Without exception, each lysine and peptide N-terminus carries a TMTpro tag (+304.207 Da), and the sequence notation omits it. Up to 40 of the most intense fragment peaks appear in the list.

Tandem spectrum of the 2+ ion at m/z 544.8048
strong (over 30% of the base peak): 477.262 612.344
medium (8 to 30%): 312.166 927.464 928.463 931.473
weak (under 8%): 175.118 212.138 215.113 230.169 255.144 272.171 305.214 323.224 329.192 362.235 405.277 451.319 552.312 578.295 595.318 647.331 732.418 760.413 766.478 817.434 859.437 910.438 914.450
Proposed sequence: GDP[+15.9949]GIGPR
Confidence in the match: 75%
Other candidates: another sequence or form - 25%
Measured neutral mass: 1087.595 Da
Peak assignments: 175.118 y1; 255.144 y2-NH3; 272.171 y2; 305.214 intact tag; 312.166 y3-NH3; 329.192 y3; 362.235 b1; 477.262 b2; 595.318 y6-NH3; 612.344 y6; 647.331 b4; 732.418 a5; 760.413 b5; 817.434 b6

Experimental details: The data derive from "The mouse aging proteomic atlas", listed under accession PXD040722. The sample was obtained from Mus musculus. Sample conditions: strain: C57BL/6J; genotype: wild type; mixed in run: ages 6, 15, 24 and 30 months. Digestion: trypsin. The instrument used was Orbitrap Fusion Lumos.